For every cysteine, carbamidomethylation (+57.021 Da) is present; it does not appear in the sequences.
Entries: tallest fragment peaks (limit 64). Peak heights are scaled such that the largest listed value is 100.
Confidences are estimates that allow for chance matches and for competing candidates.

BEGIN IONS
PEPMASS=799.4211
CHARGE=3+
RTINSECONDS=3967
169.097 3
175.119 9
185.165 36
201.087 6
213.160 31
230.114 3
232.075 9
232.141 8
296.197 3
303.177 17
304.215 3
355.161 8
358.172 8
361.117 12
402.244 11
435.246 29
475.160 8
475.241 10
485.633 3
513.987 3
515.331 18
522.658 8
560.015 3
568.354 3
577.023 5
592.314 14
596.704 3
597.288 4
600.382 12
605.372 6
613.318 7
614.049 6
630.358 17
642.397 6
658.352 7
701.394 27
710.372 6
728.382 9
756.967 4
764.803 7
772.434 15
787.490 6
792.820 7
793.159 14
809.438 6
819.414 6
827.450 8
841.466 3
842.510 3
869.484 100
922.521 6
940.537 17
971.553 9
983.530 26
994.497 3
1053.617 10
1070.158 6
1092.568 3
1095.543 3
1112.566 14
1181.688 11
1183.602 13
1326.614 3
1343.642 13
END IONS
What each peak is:
175.12: y1 +R
232.14: y2 +G
303.18: y3 +A
402.24: y4 +V
515.33: y5 +L
630.36: y6 +D
701.39: y7 +A
772.43: y8 +A
869.48: y9 +P
435.25: y9^2+
983.53: y10 +N
1112.57: y11 +E
1183.60: y12 +A
1343.64: y13 +C
213.16: b2 +LV
613.32: b6
827.45: b8 +IT
940.54: b9 +L
1053.62: b10 +I
1095.54: y11-NH3
1326.61: y13-NH3
809.44: b8-H2O
922.52: b9-H2O
185.17: a2
169.10: internal-PA
201.09: internal-AE
232.08: internal-CA
355.16: internal-PAAD
361.12: internal-CAE
475.16: internal-CAEN
Matches:
* LVLDN[Deamidated]GITLICAENPAADLVAGR (confidence 0.95)
Modifications: deamidation on N5; Elemental formula: C103H174N28O35S; Mass error: -0.1 ppm; Matched intensity: 70%; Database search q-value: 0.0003; Protein match: Processing protease (sll2009, P73669); Neutral mass: 2395.241 Da; Order not shown by the fragments: L1-V2, L3-G6, I7-T8

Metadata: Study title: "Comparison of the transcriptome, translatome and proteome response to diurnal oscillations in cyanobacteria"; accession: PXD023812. The sample was taken from Synechocystis sp. PCC 6803 substr. GT-I. The sample: strain: PCC 6803 substrain GT-I; material: cells; medium: BG-11; setting: turbidostat photobioreactor, artificial day-night light regime, 7% CO2. Proteolysis was carried out with trypsin. MS instrument: Q Exactive HF | fragmentation: HCD.